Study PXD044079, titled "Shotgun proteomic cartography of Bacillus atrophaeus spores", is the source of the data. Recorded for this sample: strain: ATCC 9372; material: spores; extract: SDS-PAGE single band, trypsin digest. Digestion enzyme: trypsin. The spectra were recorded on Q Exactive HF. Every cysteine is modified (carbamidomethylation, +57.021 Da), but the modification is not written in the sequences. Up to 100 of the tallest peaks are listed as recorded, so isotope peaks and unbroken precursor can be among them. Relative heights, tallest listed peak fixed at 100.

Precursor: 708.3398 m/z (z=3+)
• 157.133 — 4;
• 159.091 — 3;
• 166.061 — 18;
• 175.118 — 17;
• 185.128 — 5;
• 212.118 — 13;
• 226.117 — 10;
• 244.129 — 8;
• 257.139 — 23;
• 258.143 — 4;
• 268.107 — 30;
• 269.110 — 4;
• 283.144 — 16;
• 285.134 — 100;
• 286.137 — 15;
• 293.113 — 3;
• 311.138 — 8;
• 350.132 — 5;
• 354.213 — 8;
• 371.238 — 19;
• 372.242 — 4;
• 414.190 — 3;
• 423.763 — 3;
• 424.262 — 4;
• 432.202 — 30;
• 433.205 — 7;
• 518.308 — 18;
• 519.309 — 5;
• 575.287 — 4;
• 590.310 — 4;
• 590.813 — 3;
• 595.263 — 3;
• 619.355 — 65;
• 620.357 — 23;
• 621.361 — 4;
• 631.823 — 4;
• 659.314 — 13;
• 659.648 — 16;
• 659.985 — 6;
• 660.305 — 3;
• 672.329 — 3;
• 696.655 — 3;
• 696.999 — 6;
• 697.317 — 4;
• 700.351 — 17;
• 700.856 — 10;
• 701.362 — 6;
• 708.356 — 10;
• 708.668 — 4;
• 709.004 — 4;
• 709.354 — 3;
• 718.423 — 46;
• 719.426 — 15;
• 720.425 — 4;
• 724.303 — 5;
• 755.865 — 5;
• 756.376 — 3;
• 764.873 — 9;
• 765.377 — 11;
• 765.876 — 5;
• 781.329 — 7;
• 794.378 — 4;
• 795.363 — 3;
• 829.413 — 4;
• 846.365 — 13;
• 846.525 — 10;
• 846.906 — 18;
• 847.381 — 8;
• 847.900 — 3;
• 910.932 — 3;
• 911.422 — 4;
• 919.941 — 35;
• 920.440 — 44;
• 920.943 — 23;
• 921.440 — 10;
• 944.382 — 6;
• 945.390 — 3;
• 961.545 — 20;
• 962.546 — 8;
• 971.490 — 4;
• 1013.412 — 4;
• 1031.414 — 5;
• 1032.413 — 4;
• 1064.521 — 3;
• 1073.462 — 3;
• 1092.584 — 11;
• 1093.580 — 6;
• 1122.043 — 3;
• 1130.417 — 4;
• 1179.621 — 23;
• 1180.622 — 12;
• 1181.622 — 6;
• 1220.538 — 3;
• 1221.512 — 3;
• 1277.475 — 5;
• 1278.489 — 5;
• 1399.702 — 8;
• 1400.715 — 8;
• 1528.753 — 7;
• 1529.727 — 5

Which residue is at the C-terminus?
It is arginine (R).

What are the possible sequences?
FHFYEGYSMDKVTFPVR
Probability: 0.99
Close rivals: none

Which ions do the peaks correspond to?
175.118: y(1)
371.238: y(3)
518.308: y(4)
619.355: y(5)
718.423: y(6)
846.525: y(7)
423.763: y(7)^2
961.545: y(8)
1092.584: y(9)
1179.621: y(10)
590.310: y(10)^2
1399.702: y(12)
700.351: y(12)^2
1528.753: y(13)
764.873: y(13)^2
919.941: y(15)^2
659.314: y(16)^3
285.134: b(2)
432.202: b(3)
595.263: b(4)
724.303: b(5)
781.329: b(6)
944.382: b(7)
1031.414: b(8)
1277.475: b(10)
354.213: y(3)-NH3
755.865: y(13)-H2O^2
910.932: y(15)-H2O^2
911.422: y(15)-NH3^2
414.190: b(3)-H2O
1013.412: b(8)-H2O
257.139: a(2)
244.129: int. DK
283.144: int. FY-CO
293.113: int. YE
311.138: int. FY
350.132: int. YEG
258.143: a(2) isotope
286.137: b(2) isotope
372.242: y(3) isotope
424.262: y(7)^2 isotope
433.205: b(3) isotope
519.309: y(4) isotope
590.813: y(10)^2 isotope
620.357: y(5) isotope
621.361: y(5) 2nd isotope
659.648: y(16)^3 isotope
659.985: y(16)^3 2nd isotope
700.856: y(12)^2 isotope
701.362: y(12)^2 2nd isotope
719.426: y(6) isotope
720.425: y(6) 2nd isotope
765.377: y(13)^2 isotope
765.876: y(13)^2 2nd isotope
920.440: y(15)^2 isotope
920.943: y(15)^2 2nd isotope
921.440: y(15)^2 3rd isotope
945.390: b(7) isotope
962.546: y(8) isotope
1032.413: b(8) isotope
1093.580: y(9) isotope
1180.622: y(10) isotope
1181.622: y(10) 2nd isotope
1278.489: b(10) isotope
1400.715: y(12) isotope